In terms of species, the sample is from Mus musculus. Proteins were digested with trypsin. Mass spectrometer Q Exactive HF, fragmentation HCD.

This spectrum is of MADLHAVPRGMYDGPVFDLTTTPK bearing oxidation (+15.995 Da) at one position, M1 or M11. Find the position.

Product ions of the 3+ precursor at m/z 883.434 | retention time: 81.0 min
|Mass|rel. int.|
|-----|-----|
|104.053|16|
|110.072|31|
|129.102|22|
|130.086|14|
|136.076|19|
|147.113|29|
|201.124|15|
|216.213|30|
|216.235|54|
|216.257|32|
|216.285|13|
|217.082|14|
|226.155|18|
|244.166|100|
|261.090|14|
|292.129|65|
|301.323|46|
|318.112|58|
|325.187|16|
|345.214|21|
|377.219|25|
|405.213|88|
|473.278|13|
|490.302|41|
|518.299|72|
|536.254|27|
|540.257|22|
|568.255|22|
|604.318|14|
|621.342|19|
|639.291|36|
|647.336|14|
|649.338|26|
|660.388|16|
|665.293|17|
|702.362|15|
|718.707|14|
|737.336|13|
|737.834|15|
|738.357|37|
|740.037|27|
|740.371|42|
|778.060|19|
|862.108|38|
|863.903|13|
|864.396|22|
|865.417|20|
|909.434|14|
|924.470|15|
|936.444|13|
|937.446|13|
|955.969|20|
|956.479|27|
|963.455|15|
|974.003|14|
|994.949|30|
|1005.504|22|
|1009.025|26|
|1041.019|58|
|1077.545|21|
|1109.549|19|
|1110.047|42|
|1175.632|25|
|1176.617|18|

With the modification at M11, the peptide reads MADLHAVPRGM[Oxidation]YDGPVFDLTTTPK. The modification must be on M11, not on M1, to fit b3 at 318.112, b7 at 738.357 and y19++ at 1041.019.

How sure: 0.99
Marked peaks:
147.113 y1
244.166 y2
345.214 y3
660.388 y6
1175.632 y11
955.969 y17++
1005.504 y18++
1041.019 y19++
1109.549 y20++
318.112 b3
568.255 b5
639.291 b6
738.357 b7
737.336 b13++
863.903 b16++
937.446 b17++
994.949 b18++
129.102 y1-H2O
130.086 y1-NH3
226.155 y2-H2O
1009.025 y19-CH4SO++
1077.545 y20-CH4SO++
540.257 a5
104.053 Imm-M
110.072 Imm-H
136.076 Imm-Y
737.834 b13++ M+1
1110.047 y20++ M+1